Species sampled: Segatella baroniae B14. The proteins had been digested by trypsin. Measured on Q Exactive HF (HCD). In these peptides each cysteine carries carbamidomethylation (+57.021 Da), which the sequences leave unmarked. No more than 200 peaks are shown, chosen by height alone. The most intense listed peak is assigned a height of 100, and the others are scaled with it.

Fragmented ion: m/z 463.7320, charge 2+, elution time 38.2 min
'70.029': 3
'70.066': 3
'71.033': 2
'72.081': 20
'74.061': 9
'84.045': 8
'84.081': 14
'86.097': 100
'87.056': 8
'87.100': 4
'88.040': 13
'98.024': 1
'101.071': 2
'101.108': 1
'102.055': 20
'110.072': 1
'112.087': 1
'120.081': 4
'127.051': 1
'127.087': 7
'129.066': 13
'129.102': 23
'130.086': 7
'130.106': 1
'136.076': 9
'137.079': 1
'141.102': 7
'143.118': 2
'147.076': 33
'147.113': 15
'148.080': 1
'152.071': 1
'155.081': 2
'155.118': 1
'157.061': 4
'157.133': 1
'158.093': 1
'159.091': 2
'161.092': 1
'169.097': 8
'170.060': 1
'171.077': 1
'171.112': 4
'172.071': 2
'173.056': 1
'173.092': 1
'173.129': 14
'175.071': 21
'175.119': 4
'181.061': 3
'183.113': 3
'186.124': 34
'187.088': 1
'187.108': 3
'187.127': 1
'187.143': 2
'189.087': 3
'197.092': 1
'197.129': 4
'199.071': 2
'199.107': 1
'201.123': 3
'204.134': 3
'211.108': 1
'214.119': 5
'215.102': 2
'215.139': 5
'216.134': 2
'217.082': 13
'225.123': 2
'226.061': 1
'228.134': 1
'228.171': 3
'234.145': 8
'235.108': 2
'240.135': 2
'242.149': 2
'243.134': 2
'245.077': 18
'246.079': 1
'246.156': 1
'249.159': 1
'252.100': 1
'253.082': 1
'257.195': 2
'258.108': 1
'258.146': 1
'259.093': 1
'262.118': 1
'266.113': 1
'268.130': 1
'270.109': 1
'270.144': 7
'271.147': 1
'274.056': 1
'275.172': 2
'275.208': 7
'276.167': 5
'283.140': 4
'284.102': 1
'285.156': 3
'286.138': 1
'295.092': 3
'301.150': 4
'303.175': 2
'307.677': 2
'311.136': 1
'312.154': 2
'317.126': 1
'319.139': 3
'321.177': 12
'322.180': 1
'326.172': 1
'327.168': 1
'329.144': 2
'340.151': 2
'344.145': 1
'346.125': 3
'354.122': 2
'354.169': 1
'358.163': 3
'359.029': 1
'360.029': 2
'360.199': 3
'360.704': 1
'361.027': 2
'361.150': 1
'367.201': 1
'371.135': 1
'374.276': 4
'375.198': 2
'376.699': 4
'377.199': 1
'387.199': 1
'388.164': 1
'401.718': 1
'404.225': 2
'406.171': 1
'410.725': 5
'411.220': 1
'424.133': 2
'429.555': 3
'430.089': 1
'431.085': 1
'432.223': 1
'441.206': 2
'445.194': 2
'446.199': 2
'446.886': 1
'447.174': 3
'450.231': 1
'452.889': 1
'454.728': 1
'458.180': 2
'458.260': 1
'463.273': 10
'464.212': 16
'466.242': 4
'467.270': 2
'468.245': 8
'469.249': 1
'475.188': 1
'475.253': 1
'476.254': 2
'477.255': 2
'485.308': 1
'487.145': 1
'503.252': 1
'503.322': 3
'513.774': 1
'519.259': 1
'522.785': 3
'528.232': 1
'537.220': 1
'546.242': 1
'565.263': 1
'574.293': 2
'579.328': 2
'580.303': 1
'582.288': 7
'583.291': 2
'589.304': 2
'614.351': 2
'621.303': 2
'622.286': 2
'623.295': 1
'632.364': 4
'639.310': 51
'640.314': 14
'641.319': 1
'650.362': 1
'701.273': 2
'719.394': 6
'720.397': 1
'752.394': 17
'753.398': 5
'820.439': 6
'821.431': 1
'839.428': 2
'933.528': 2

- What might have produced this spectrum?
  SSLGNFSSK, almost certain, 99%

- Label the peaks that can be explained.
  imm(K-NH3) at 84.081, imm(L/I) at 86.097, imm(N) at 87.056, imm(L/I) iso1 at 87.100, imm(K) at 101.108, imm(F) at 120.081, y1-H2O at 129.102, y1-NH3 at 130.086, y1-H2O iso1 at 130.106, int LG-CO at 143.118, a2 at 147.076, y1 at 147.113, a2 iso1 at 148.080, b2-H2O at 157.061, int LG at 171.112, int GN at 172.071, int SL-CO at 173.129, b2 at 175.071, int SL-H2O at 183.113, int SL at 201.123, y2-H2O at 216.134, y2 at 234.145, int FS at 235.108, int SLG-H2O at 240.135, int SLG at 258.146, int NF at 262.118, b3-H2O at 270.144, b3-H2O iso1 at 271.147, int LGN at 285.156, int GNF at 319.139, y3 at 321.177, y3 iso1 at 322.180, b4-H2O at 327.168, y7 2+ at 376.699, y7 2+ iso1 at 377.199, int GNFS at 406.171, int LGNF at 432.223, b5-H2O at 441.206, y4-H2O at 450.231, precursor-H2O 2+ at 454.728, y4 at 468.245, y4 iso1 at 469.249, y5-NH3 at 565.263, y5 at 582.288, y5 iso1 at 583.291, y6-H2O at 621.303, y6-NH3 at 622.286, y6-NH3 iso1 at 623.295, y6 at 639.310, y6 iso1 at 640.314, y6 iso2 at 641.319, y7 at 752.394, y7 iso1 at 753.398, y8 at 839.428
Probable second peptide in the scan: NVDELTSEEVKK [z=3] - b2 at 214.119, y2 at 275.208, b3 at 329.144, y3 at 374.276, y4 at 503.322, y5 at 632.364, y6 at 719.394, y7 at 820.439, y8 at 933.528